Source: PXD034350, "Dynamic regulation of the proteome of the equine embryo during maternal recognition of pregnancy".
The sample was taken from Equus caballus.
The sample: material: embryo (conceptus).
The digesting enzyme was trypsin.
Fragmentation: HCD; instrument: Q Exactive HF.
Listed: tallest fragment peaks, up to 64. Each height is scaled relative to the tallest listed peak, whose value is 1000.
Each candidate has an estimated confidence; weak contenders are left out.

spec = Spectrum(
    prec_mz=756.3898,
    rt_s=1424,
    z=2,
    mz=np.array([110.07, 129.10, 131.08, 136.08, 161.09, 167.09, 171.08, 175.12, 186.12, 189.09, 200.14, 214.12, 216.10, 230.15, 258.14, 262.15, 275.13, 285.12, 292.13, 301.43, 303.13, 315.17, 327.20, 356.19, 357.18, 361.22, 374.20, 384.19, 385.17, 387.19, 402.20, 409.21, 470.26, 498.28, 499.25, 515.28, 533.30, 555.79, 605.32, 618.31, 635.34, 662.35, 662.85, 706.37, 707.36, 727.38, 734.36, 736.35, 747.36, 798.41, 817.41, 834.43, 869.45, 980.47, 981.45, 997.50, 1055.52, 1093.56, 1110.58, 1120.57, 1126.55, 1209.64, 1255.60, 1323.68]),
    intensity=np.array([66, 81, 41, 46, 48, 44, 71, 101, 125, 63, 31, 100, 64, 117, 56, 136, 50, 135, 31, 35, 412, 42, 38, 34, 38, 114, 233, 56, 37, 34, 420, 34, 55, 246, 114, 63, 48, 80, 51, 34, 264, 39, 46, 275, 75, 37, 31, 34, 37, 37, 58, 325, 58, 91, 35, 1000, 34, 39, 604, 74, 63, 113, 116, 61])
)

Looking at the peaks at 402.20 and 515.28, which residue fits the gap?
The step is 113.08; leucine or isoleucine (L/I) has residue mass 113.08 and matches it.

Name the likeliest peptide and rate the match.
1. STNVIYQAHHVSR [0.99]

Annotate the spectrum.
Imm-H 110.07
Imm-Y 136.08
a2 161.09
b2-H2O 171.08
y1 175.12
internal NV-CO 186.12
b2 189.09
internal NV 214.12
internal TN 216.10
y2 262.15
a3 275.13
b3-H2O 285.12
internal YQ 292.13
b3 303.13
internal TNV 315.17
internal NVI 327.20
y3 361.22
a4 374.20
b4-H2O 384.19
b4-NH3 385.17
b4 402.20
y7-NH3++ 409.21
y4 498.28
y8++ 499.25
b5 515.28
y9++ 555.79
y10++ 605.32
y5-NH3 618.31
y5 635.34
y11++ 662.35
y11++ isotope 662.85
y6 706.37
y7-NH3 817.41
y7 834.43
y8-NH3 980.47
y8 997.50
y9-NH3 1093.56
y9 1110.58
y10 1209.64
y11 1323.68

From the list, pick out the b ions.
b2, b3, b4 and b5.

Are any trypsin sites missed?
Zero missed sites.

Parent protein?
3'-phosphoadenosine 5'-phosphosulfate synthase 2 (PAPSS2, A0A3Q2HJZ9), residues 15 to 27.